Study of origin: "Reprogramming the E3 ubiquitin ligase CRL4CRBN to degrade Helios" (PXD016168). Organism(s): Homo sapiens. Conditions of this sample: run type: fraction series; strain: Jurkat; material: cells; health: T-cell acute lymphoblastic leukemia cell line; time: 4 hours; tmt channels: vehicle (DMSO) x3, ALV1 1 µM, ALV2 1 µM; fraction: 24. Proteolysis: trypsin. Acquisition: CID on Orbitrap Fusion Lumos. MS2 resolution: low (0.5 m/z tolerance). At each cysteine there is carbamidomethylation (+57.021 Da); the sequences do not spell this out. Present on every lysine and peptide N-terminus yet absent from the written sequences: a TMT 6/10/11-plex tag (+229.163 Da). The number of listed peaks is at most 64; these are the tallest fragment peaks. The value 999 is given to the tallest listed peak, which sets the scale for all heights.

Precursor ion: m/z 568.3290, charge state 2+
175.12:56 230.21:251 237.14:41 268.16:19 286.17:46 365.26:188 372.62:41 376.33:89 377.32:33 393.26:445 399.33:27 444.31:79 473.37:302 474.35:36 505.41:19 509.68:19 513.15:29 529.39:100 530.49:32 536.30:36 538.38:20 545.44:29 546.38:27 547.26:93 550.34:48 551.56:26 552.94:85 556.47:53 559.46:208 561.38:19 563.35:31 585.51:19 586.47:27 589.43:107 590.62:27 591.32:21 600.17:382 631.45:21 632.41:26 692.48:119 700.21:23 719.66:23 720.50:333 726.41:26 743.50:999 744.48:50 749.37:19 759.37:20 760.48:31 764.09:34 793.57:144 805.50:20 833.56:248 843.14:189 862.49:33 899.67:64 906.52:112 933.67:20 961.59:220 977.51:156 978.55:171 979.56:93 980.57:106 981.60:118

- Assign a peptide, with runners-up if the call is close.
  YPVMIQR
ID confidence: probable

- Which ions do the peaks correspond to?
  - y(1), 175.12
- y(2)-NH3, 286.17
- a(1), 365.26
- b(1), 393.26
- y(3)-NH3, 399.33
- y(4)-H2O, 529.39
- y(4)-H2O M+1, 530.49
- y(4), 547.26
- p-H2O++, 559.46
- a(3), 561.38
- b(3), 589.43
- b(3) M+1, 590.62
- a(4), 692.48
- b(4), 720.50
- y(6)-NH3, 726.41
- y(6), 743.50
- y(6) M+1, 744.48
- b(5), 833.56
- a(6), 933.67
- b(6), 961.59

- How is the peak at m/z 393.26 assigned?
  The peak at m/z 393.26 is b(1): the first residue (Y), charge 1+.

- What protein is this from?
  Mitochondrial enolase superfamily member 1 (ENOSF1, Q7L5Y1), residues 397 to 403.

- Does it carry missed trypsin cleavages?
  Count: 0.

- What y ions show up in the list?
  y1, y4 and y6.